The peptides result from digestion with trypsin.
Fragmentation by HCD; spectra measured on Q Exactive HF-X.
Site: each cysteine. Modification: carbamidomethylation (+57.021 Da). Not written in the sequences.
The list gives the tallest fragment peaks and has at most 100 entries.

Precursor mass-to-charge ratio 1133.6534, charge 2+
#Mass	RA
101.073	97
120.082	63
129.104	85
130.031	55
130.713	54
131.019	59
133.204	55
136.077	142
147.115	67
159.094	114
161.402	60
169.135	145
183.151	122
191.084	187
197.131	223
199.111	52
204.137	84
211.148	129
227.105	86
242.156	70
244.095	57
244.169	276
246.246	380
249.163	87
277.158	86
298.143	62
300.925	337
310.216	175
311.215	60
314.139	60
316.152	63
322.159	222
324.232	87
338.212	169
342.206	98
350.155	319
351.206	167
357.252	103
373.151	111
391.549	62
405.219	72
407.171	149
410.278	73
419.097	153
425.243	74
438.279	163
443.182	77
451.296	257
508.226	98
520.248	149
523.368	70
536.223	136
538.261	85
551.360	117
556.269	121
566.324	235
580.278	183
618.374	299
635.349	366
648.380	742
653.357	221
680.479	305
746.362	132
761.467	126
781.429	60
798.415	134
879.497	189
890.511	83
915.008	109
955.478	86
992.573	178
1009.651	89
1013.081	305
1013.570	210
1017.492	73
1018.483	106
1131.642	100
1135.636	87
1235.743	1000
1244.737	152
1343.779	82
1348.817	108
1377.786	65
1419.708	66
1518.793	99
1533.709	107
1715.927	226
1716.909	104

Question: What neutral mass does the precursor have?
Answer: The m/z less the proton mass (1.00728), all multiplied by 2, is 2265.292 Da.

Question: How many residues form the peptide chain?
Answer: Number of residues: 22.

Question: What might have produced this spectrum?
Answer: GLAPVIN[Deamidated]GAEVIQLEIPTVFGK
Reliability: 95%
Lower-ranked matches: -

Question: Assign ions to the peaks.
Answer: immonium Q at 101.073, immonium F at 120.082, y1-H2O at 129.104, y1 at 147.115, y2 at 204.137, b3 at 242.156, internal-N[Deamidated]GA at 244.095, internal-PVI at 310.216, internal-EVI at 342.206, y3 at 351.206, internal-TVFG at 405.219, a5 at 410.278, internal-PVIN[Deamidated] at 425.243, b5 at 438.279, a6 at 523.368, b6 at 551.360, y6 at 648.380, y7 at 761.467, y8 at 890.511, y17++ at 915.008, y19++ at 1013.081, y10 at 1131.642, b12 at 1135.636, y11 at 1244.737, y12 at 1343.779, y16 at 1715.927

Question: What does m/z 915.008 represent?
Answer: The peak at m/z 915.008 is y17++: the last 17 residues (INGAEVIQLEIPTVFGK), charge 2+.

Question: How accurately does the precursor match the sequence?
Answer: The m/z calculates to 1133.6383, so the error is +13.3 ppm.

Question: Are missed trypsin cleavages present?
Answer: Zero.